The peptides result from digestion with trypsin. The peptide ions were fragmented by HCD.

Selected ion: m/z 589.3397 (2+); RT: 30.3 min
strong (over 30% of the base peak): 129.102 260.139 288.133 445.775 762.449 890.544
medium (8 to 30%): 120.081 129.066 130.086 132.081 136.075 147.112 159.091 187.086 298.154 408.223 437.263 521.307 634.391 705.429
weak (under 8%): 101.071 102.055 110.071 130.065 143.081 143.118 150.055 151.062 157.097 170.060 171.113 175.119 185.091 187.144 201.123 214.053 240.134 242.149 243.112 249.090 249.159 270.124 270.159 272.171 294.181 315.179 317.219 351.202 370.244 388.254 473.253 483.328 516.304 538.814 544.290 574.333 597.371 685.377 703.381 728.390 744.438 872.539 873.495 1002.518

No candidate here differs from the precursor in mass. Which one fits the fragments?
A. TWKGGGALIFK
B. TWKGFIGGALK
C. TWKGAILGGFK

C fits best. Matched b and y ion counts: 9 for A, 9 for B and 14 for C.

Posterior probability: 99%
Peak annotations:
101.071  internal GA-CO
120.081  imm. F
129.066  internal GA
129.102  y1-H2O
130.086  y1-NH3
143.118  internal LG-CO
147.112  y1
159.091  imm. W
171.113  internal LG
242.149  internal GAI
260.139  a2
270.124  b2-H2O
288.133  b2
294.181  y2
315.179  internal WK
351.202  y3
370.244  internal KGAI
408.223  y4
437.263  y9-NH3^2+
445.775  y9^2+
473.253  b4
521.307  y5
538.814  y10^2+
544.290  b5
634.391  y6
705.429  y7
762.449  y8
890.544  y9